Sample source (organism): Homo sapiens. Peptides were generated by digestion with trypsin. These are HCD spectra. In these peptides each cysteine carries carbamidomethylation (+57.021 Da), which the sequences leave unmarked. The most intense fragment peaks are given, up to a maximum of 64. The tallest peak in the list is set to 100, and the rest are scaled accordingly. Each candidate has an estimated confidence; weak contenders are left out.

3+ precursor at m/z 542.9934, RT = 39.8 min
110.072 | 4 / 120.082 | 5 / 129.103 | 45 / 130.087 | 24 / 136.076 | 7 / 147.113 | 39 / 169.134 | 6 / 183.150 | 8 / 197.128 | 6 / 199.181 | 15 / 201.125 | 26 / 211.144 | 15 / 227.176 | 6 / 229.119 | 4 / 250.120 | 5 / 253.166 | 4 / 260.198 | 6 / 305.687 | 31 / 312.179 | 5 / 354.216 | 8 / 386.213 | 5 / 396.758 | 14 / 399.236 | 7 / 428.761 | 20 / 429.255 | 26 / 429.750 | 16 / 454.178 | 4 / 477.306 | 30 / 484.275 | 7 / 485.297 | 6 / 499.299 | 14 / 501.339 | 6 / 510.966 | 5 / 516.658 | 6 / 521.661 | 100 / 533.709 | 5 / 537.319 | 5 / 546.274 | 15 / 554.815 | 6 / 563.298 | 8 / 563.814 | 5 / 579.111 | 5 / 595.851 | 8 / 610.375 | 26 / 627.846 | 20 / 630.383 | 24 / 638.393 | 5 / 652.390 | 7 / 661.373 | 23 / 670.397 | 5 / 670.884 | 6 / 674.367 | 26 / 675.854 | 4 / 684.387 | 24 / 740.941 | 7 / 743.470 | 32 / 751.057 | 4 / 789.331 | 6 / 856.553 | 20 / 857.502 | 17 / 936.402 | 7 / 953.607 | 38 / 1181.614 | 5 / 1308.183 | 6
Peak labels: 129.103 -> y1-H2O | 130.087 -> y1-NH3 | 147.113 -> y1 | 183.150 -> PL-CO internal | 199.181 -> LL-CO internal | 211.144 -> PL internal | 227.176 -> LL internal | 253.166 -> b2-NH3 | 260.198 -> y2 | 386.213 -> b6^2+ | 399.236 -> b3 | 477.306 -> y8^2+ | 484.275 -> LLEQ internal | 499.299 -> b8^2+ | 501.339 -> y4 | 521.661 -> p-CH4SO^3+ | 537.319 -> p-NH3^3+ | 546.274 -> b4 | 554.815 -> b9-H2O^2+ | 563.814 -> b9^2+ | 627.846 -> b10^2+ | 630.383 -> y5 | 670.397 -> y11-H2O^2+ | 670.884 -> y11-NH3^2+ | 674.367 -> b5 | 684.387 -> b11^2+ | 740.941 -> b12^2+ | 743.470 -> y6 | 856.553 -> y7 | 953.607 -> y8
Hits:
1. LREM(ox)KPLLEQLLK | high, 99%
Modified residues: oxidation on M4
Precursor error: +2.8 ppm
Intensity explained: 62%
Bond coverage: 10 of 12
From protein: Protein FAM9A (FAM9A, Q8IZU1)
Protein positions: 298-310
Precursor neutral mass: 1625.958 Da
Order not fixed by the main ion series: L1-E3